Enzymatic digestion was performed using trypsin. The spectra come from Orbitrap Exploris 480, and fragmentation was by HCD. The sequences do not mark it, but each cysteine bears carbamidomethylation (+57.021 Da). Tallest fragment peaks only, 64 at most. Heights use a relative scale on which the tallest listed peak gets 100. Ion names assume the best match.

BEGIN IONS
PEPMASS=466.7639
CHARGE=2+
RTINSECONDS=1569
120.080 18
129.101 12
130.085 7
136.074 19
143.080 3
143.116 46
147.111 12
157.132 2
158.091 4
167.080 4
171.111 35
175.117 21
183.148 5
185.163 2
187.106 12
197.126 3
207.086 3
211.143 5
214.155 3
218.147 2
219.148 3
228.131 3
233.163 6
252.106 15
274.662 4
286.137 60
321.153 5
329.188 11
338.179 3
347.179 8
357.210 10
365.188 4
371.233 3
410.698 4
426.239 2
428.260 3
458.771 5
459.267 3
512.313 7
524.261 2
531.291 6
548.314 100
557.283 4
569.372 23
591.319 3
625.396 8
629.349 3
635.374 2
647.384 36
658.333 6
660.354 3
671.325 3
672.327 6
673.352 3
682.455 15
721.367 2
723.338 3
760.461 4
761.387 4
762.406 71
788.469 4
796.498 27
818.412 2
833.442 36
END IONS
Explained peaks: [(175.12, "y1 +R"), (338.18, "y2 +Y"), (548.31, "y4 +PI"), (274.66, "y4(2+)"), (647.38, "y5 +V"), (762.41, "y6 +D"), (833.44, "y7 +A"), (171.11, "b2 +VA"), (286.14, "b3 +D"), (158.09, "y1-17"), (321.15, "y2-17"), (531.29, "y4-17"), (143.12, "a2"), (183.15, "internal PI-28"), (197.13, "internal VP"), (211.14, "internal PI"), (136.07, "immonium Y")]
Peptide call: VADVPIYR (99%)
Modifications: none | Share of listed intensity explained: 61% | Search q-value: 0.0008 | Order not fixed by the main ion series: P5-I6